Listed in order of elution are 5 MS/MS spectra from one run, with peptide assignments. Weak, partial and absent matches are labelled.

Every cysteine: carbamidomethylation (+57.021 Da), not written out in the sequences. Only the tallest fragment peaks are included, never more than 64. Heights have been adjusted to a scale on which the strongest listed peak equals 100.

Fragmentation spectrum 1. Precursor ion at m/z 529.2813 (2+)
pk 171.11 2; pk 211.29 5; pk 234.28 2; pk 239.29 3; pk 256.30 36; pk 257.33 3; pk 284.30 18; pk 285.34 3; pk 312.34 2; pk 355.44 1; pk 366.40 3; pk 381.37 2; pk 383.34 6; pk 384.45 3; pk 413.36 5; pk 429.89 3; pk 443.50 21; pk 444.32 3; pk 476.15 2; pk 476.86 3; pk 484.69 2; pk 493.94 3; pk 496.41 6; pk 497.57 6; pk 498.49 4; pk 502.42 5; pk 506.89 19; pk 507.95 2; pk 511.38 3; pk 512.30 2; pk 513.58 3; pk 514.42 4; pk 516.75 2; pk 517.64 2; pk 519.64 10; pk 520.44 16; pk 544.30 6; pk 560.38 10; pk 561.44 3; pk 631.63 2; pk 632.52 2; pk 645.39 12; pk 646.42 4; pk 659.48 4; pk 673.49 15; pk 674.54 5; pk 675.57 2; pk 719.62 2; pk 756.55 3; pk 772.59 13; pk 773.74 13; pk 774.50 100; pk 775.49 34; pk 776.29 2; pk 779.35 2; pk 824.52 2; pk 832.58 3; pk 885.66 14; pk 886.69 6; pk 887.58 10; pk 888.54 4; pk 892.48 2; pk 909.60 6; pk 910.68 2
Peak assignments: none
Ranked matches: no reliable match

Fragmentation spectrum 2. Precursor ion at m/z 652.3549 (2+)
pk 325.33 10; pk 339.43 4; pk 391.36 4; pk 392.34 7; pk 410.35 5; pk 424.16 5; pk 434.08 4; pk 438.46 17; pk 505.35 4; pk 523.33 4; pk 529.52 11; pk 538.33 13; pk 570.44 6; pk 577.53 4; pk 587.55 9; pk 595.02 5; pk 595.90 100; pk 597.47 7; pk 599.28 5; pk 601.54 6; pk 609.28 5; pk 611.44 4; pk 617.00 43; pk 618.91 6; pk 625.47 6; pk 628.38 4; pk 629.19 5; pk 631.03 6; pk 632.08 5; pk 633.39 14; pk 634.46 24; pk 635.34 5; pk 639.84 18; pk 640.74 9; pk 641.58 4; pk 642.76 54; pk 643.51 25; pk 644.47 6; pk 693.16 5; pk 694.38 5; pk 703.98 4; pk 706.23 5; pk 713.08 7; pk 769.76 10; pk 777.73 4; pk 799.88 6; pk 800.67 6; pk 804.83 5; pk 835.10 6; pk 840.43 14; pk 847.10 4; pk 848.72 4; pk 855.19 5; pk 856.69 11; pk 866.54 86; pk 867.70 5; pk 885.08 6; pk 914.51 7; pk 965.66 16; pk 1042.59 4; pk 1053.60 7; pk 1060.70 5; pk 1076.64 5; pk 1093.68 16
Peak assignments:
595.90 y10++
866.54 y7
643.51 precursor-H2O++
438.46 b4
1093.68 y9
965.66 y8
410.35 a4
867.70 y7 13C
1076.64 y9-NH3
339.43 b3
Ranked matches: {"IPQVPLCVSYK": "low, 45%"}

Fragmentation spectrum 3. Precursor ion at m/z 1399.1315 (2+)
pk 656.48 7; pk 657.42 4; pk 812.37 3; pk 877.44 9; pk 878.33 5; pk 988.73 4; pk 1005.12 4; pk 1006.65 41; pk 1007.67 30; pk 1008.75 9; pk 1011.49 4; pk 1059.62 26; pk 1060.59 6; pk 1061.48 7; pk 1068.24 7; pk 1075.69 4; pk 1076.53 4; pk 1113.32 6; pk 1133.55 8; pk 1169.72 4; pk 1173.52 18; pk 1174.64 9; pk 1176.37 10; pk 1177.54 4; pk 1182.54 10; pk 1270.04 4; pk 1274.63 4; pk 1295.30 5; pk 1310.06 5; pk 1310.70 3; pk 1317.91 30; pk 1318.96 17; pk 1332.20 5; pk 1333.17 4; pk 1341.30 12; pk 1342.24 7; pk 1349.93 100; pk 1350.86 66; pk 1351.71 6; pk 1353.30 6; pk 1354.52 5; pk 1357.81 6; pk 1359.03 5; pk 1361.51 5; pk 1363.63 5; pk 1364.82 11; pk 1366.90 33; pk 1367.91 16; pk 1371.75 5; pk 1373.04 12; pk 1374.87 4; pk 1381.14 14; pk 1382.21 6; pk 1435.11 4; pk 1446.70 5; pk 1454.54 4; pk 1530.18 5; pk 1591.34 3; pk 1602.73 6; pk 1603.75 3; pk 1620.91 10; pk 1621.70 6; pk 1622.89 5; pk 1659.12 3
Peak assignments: none
Ranked matches: no confident match

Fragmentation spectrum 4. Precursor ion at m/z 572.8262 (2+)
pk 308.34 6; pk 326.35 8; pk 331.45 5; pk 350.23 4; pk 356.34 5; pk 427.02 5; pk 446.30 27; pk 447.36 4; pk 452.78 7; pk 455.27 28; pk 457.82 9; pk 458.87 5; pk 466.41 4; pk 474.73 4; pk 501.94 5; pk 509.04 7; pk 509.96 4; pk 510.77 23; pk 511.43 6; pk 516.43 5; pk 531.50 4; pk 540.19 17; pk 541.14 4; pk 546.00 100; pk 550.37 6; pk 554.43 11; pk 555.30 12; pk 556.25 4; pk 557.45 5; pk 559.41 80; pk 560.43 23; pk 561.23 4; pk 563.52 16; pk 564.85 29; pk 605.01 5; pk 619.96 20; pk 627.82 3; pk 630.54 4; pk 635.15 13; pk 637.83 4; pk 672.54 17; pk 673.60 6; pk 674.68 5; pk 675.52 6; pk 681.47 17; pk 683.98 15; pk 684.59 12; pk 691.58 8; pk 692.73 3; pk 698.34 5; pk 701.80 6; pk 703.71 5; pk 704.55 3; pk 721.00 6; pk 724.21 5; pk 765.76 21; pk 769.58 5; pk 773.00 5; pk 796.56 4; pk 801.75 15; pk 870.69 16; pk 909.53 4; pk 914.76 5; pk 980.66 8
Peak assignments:
559.41 y5
455.27 b4-H2O
446.30 y4
560.43 y5 13C
672.54 y6
681.47 b6-H2O
801.75 y7
457.82 y8++
980.66 b9-H2O
326.35 b3-H2O
673.60 y6 13C
331.45 y3
914.76 y8
909.53 b8-H2O
796.56 b7-H2O
447.36 y4 13C
Ranked matches: {"ETIEIIDLAK": "high, 95%"}

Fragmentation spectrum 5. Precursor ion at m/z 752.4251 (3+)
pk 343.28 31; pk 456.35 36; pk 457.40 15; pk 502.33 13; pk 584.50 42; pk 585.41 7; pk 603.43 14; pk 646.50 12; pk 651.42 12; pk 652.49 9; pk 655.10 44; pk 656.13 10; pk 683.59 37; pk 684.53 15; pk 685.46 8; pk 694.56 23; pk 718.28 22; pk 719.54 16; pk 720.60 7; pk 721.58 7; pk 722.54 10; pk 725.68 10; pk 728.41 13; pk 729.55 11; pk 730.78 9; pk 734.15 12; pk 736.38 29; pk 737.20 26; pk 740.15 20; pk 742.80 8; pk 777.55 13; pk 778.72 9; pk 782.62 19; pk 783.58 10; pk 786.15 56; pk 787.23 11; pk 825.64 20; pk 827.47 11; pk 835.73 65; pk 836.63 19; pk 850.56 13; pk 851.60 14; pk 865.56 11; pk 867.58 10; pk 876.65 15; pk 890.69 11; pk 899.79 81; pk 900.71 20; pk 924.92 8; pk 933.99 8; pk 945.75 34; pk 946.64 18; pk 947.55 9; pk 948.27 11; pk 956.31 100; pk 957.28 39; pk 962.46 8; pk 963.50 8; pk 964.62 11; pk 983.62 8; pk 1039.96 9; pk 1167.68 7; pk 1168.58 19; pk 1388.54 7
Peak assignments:
456.35 b4
945.75 y8
343.28 b3
736.38 y13++
946.64 y8 13C
457.40 b4 13C
603.43 y5
777.55 b14++
948.27 b17++ or y17-H2O++
Ranked matches: {"KTILSNQTVDIPENVEITLK": "very low, 25%"}

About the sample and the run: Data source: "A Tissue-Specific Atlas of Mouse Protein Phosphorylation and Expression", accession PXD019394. Organism of origin: Mus musculus. Experimental condition: run type: fraction series; material: brain; extract: whole proteome, in-gel tryptic digest; fraction: 3. Digestion was done with trypsin. Mass spectrometer: LTQ Orbitrap. Fragmentation method: CID. Fragment tolerance: 0.5 m/z.